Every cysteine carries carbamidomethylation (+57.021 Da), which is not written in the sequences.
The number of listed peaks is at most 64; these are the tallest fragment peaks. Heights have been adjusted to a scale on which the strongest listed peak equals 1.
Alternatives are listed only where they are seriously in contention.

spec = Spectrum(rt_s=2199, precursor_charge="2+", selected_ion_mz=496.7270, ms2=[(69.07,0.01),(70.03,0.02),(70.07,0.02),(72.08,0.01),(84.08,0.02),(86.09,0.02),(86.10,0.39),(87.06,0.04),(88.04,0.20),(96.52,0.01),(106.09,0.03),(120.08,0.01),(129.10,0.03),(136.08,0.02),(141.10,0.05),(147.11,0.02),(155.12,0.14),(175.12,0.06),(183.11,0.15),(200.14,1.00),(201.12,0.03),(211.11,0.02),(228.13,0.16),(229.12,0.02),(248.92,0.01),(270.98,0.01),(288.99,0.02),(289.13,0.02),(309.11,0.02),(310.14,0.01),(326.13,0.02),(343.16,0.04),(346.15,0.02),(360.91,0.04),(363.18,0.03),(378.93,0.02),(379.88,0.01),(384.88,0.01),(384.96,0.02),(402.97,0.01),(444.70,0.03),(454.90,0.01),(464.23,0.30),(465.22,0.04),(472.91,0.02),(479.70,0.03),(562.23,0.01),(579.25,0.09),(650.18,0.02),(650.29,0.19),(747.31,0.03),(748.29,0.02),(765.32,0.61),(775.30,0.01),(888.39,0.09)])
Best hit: NIDADTGMR [high]
Formula: C38H65N13O16S
Calculated mass: 991.4393 Da
Precursor mass error: +0.2 ppm
Share of listed intensity explained: 77%
Bonds covered: 6 of 8
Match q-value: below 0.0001
Protein: Flotillin-like protein FloA (floA, A0ABM5LZ58)
Labelled peaks: 175.12 -> y1; 363.18 -> y3; 464.23 -> y4; 579.25 -> y5; 650.29 -> y6; 765.32 -> y7; 228.13 -> b2; 343.16 -> b3; 289.13 -> y2-NH3; 346.15 -> y3-NH3; 562.23 -> y5-NH3; 747.31 -> y7-H2O; 748.29 -> y7-NH3; 211.11 -> b2-NH3; 326.13 -> b3-NH3; 87.06 -> a1; 200.14 -> a2; 201.12 -> int ID-CO; 229.12 -> int ID; 86.10 -> imm L/I; 88.04 -> imm D

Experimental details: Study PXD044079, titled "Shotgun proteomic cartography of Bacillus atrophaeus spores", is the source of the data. Derived from Bacillus atrophaeus ATCC 9372. Recorded for this sample: strain: ATCC 9372; material: spores; extract: SDS-PAGE single band, trypsin digest. The proteins had been digested by trypsin. Source instrument: Q Exactive HF.